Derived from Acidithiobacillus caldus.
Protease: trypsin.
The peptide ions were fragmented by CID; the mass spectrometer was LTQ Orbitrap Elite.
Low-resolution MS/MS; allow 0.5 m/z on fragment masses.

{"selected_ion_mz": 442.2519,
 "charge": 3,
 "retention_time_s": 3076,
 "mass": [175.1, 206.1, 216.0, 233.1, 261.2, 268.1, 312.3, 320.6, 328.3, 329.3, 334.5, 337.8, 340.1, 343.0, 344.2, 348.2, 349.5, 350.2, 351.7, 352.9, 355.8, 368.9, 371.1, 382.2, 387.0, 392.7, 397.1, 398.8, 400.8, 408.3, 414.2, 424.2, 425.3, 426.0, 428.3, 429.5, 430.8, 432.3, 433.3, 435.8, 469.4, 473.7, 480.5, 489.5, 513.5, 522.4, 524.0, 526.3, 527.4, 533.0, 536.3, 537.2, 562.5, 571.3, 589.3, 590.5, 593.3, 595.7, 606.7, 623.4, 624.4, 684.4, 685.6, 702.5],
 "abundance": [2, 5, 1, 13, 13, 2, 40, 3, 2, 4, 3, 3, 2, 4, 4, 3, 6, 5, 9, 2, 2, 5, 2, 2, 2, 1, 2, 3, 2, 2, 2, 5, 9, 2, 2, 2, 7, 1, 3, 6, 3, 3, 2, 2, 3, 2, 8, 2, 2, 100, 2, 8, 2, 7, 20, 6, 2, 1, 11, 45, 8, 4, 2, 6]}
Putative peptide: LFSQIIPDVHR
ID confidence: almost certain, 99%
Elemental formula: C61H97N17O16 | Calculated mass: 1323.7299 Da | Precursor error: +3.0 ppm | Protein match: Pyridine nucleotide-disulfide oxidoreductase (BAE30_14305, A0A1E7YSF5) | Residues: 137-147 | Protein's organism: Acidithiobacillus caldus
Matched peaks:
175.1,y1+
312.3,y2+
526.3,y4+
623.4,y5+
425.3,y7++
533.0,y9++
606.7,y10++
261.2,b2+
348.2,b3+
589.3,b5+
702.5,b6+
351.7,b6++
571.3,b5-H2O+
684.4,b6-H2O+
233.1,a2+
590.5,b5+ isotope
624.4,y5+ isotope
685.6,b6-H2O+ isotope